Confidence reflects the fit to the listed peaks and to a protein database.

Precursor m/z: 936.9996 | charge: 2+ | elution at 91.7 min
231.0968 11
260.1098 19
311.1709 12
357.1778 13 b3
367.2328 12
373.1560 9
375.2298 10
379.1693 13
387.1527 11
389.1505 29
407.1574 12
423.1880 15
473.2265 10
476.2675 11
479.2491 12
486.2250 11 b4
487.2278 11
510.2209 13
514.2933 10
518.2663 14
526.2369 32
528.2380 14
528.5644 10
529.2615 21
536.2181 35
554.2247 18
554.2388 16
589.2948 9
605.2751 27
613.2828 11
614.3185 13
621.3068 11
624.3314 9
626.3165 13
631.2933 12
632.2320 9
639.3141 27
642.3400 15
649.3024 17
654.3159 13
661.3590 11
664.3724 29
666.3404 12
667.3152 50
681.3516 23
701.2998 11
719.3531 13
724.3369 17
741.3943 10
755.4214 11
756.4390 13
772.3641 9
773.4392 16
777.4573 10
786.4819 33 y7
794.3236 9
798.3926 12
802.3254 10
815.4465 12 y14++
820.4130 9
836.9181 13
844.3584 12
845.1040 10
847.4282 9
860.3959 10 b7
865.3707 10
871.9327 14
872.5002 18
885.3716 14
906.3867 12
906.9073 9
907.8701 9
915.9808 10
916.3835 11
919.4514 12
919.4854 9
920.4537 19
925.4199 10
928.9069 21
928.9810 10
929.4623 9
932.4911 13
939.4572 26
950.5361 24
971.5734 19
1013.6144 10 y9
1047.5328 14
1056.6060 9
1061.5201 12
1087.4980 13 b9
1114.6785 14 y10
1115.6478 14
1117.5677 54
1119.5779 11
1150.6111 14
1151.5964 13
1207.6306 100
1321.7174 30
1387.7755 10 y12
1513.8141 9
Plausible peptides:
1. NELEC(pam)VTNISLANIIR | very likely
Modifications: propionamide on C5 | Calculated monoisotopic mass: 1871.9775 Da | Bonds covered: 6 of 15 | Protein: Actin-binding protein WASF1 (WASF1, Q92558) | Residues: 24-39 | Protein's organism: Homo sapiens | Neutral mass: 1871.985 Da | Order not shown by the fragments: N1-E2, C5-V6, N8-I9, S10-R16
Further peaks fit a co-eluting peptide: MSSTFIGNSTAIQELFK/2 at m/z 937.47, with b4 407.16, y5 664.37, b6 667.32, b7 724.34, y6 777.46, y10 1150.61, y11 1207.63

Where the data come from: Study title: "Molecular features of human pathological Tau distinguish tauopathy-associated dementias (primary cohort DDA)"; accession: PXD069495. The sample under study is from Homo sapiens. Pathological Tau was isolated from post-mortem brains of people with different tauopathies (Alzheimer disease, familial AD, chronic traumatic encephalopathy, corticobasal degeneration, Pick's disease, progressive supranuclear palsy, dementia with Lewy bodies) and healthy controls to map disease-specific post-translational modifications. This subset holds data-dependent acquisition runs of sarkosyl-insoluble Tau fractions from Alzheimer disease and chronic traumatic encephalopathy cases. Sample conditions: material: cerebral cortex; clinical group: chronic traumatic encephalopathy; extract: sarkosyl-insoluble fraction. The digesting enzyme was trypsin. Instrument used: timsTOF Pro.